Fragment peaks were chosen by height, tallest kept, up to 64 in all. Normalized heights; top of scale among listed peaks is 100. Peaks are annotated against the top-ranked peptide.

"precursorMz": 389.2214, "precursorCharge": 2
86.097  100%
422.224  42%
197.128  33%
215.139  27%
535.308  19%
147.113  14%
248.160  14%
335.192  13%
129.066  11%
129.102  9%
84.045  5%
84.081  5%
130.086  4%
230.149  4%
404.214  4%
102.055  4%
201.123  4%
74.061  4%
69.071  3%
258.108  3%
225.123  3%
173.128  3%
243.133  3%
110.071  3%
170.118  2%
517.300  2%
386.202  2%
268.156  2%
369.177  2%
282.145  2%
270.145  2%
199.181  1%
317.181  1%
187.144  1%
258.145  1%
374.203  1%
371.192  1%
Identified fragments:
y1 +K	147.113
y2 +T	248.160
y3 +S	335.192
y4 +S	422.224
y5 +I	535.308
y5^2	268.156
b2 +EI	243.133
y1-H2O	129.102
y1-NH3	130.086
y2-H2O	230.149
y3-H2O	317.181
y4-H2O	404.214
y5-H2O	517.300
b2-H2O	225.123
a1	102.055
a2	215.139
internal-IS-CO	173.128
internal-IS	201.123
immonium T	74.061
immonium E-H2O	84.045
immonium K-NH3	84.081
immonium L/I	86.097
Sequence: EIISSTK [firm]
Molecular formula: C33H60N8O13; Calculated mass: 776.4280 Da; Precursor error: +0.3 ppm; Bonds covered: 5 of 6; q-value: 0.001; Order not shown by the fragments: E1-I2

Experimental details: Sampled organism(s): Glycine max. Cleavage enzyme: trypsin. For these measurements the instrument was Q Exactive HF.